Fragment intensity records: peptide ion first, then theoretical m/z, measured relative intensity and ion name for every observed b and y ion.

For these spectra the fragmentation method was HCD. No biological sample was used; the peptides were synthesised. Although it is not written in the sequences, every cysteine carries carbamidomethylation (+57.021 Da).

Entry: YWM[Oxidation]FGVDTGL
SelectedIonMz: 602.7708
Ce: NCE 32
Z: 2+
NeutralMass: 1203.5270
mzs: [132.102, 189.123, 290.171, 350.150, 405.198, 497.185, 644.254, 701.275, 708.356, 800.344]
intensities: [685, 1000, 159, 277, 186, 502, 36, 302, 48, 148]
ion: ["y1", "y2", "y3", "b2", "y4", "b3", "b4", "b5", "y7", "b6"]

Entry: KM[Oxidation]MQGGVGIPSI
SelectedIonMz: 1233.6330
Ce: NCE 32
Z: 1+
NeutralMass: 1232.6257
mzs: [276.138, 316.187, 535.237, 592.258, 649.280, 748.348, 805.370, 918.454]
intensities: [66, 301, 86, 76, 73, 278, 335, 1000]
ion: ["b2", "y3", "b4", "b5", "b6", "b7", "b8", "b9"]

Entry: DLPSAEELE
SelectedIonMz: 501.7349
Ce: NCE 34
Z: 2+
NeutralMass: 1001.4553
mzs: [148.060, 229.118, 261.145, 326.171, 390.187, 413.203, 484.240, 613.283, 742.325, 774.352, 887.436]
intensities: [1000, 218, 193, 18, 9, 11, 27, 30, 51, 65, 10]
ion: ["y1", "b2", "y2", "b3", "y3", "b4", "b5", "b6", "b7", "y7", "y8"]

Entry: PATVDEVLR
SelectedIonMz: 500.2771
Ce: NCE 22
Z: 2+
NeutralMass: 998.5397
mzs: [169.097, 175.119, 270.145, 288.203, 369.213, 387.271, 416.232, 451.751, 484.240, 516.314, 613.283, 631.341, 712.351, 730.409, 825.435, 831.457, 902.494]
intensities: [815, 77, 316, 50, 143, 64, 63, 19, 175, 226, 20, 460, 24, 279, 26, 1000, 325]
ion: ["b2", "y1", "b3", "y2", "b4", "y3", "y7^2", "y8^2", "b5", "y4", "b6", "y5", "b7", "y6", "b8", "y7", "y8"]